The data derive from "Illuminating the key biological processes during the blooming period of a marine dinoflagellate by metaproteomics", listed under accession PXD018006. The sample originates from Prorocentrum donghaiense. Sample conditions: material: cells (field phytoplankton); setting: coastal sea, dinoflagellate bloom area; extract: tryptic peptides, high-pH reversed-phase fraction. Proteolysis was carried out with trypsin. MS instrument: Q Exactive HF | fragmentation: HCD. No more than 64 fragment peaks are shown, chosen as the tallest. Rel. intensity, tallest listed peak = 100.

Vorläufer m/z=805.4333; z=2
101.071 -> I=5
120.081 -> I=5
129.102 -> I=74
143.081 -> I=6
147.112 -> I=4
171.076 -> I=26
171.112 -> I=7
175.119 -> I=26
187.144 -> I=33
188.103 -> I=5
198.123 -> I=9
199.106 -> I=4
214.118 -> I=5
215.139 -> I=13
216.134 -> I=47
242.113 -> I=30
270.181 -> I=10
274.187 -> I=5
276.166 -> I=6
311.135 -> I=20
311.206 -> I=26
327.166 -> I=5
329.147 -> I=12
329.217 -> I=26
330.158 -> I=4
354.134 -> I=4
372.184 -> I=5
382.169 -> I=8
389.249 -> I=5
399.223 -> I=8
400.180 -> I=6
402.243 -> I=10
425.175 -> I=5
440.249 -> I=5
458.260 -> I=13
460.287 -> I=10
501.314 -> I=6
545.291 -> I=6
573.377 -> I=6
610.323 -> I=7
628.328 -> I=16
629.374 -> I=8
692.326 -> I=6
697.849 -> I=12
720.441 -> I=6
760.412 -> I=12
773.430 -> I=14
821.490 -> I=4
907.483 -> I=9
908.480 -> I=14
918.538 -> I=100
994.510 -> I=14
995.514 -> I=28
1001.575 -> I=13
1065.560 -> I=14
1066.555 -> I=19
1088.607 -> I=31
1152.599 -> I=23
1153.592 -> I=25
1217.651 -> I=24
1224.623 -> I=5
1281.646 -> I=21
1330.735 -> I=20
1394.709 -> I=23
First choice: SKLESM[+15.9949]PTFLALTR (99%)
Formula: C71H120N18O22S; Precursor error: -1.5 ppm; Matched intensity: 53%; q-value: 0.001; Precursor neutral mass: 1608.852 Da
Fragment assignments:
101.071 -> I=5 (?)
120.081 -> I=5 (immonium F)
129.102 -> I=74 (?)
143.081 -> I=6 (?)
147.112 -> I=4 (?)
171.076 -> I=26 (?)
171.112 -> I=7 (?)
175.119 -> I=26 (y_1)
187.144 -> I=33 (int LT-28)
188.103 -> I=5 (?)
198.123 -> I=9 (b_2-18)
199.106 -> I=4 (b_2-17)
214.118 -> I=5 (?)
215.139 -> I=13 (int LT)
216.134 -> I=47 (b_2)
242.113 -> I=30 (?)
270.181 -> I=10 (?)
274.187 -> I=5 (?)
276.166 -> I=6 (y_2)
311.135 -> I=20 (?)
311.206 -> I=26 (b_3-18)
327.166 -> I=5 (?)
329.147 -> I=12 (?)
329.217 -> I=26 (b_3)
330.158 -> I=4 (?)
354.134 -> I=4 (?)
372.184 -> I=5 (?)
382.169 -> I=8 (?)
389.249 -> I=5 (y_3)
399.223 -> I=8 (?)
400.180 -> I=6 (?)
402.243 -> I=10 (y_7-18^2)
425.175 -> I=5 (?)
440.249 -> I=5 (b_4-18)
458.260 -> I=13 (b_4)
460.287 -> I=10 (y_4)
501.314 -> I=6 (?)
545.291 -> I=6 (b_5)
573.377 -> I=6 (?)
610.323 -> I=7 (?)
628.328 -> I=16 (b_6-64)
629.374 -> I=8 (?)
692.326 -> I=6 (b_6)
697.849 -> I=12 (?)
720.441 -> I=6 (y_6)
760.412 -> I=12 (?)
773.430 -> I=14 (parent-64^2)
821.490 -> I=4 (y_7)
907.483 -> I=9 (?)
908.480 -> I=14 (?)
918.538 -> I=100 (y_8)
994.510 -> I=14 (?)
995.514 -> I=28 (?)
1001.575 -> I=13 (y_9-64)
1065.560 -> I=14 (?)
1066.555 -> I=19 (?)
1088.607 -> I=31 (y_10-64)
1152.599 -> I=23 (y_10)
1153.592 -> I=25 (?)
1217.651 -> I=24 (y_11-64)
1224.623 -> I=5 (?)
1281.646 -> I=21 (y_11)
1330.735 -> I=20 (y_12-64)
1394.709 -> I=23 (?)